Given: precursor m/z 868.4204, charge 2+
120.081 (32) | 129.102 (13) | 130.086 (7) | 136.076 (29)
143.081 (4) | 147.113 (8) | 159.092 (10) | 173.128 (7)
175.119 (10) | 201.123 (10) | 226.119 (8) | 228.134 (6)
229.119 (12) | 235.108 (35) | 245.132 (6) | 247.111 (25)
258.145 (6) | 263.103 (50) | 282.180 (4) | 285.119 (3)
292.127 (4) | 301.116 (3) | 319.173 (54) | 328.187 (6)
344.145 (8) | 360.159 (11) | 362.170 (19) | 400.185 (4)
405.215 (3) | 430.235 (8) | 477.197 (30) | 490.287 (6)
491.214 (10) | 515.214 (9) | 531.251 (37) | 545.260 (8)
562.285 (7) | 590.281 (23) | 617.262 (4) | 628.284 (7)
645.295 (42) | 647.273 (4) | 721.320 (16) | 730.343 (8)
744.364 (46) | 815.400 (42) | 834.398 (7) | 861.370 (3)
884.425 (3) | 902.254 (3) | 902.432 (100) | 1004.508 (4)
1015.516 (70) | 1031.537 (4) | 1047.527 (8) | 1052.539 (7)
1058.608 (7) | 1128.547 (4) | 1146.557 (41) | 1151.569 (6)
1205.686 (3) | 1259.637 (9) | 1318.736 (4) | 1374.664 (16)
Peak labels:
175.119 y1
319.173 y3
531.251 y5
645.295 y6
744.364 y7
815.400 y8
902.432 y9
1015.516 y10
1146.557 y11
1259.637 y12
1374.664 y13
263.103 b2
362.170 b3
477.197 b4
590.281 b5
721.320 b6
834.398 b7
884.425 y9-H2O
1128.547 y11-H2O
235.108 a2
562.285 a5
173.128 int(LS-CO)
201.123 int(LS)
229.119 int(DL)
245.132 int(LM)
258.145 int(SAV)
328.187 int(VDL)
360.159 int(DLM)
120.081 immonium F
Proposed peptide: DFVDLMLSAVNPDGSR
P(correct): 0.99
Other candidates: n/a
PTMs: none
Formula: C74H118N20O26S
Error: +0.9 ppm
Explained intensity: 75%
Bonds covered: 12 of 15
Observed mass: 1734.826 Da
Residues the ladder does not order: D1-F2, P12-D13, G14-S15

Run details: The sample is from Nematostella vectensis. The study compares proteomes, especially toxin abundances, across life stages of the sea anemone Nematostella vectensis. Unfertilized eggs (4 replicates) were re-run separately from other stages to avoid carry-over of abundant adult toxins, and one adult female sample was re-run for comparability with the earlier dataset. The proteins had been digested by trypsin. Setup: Q Exactive, HCD.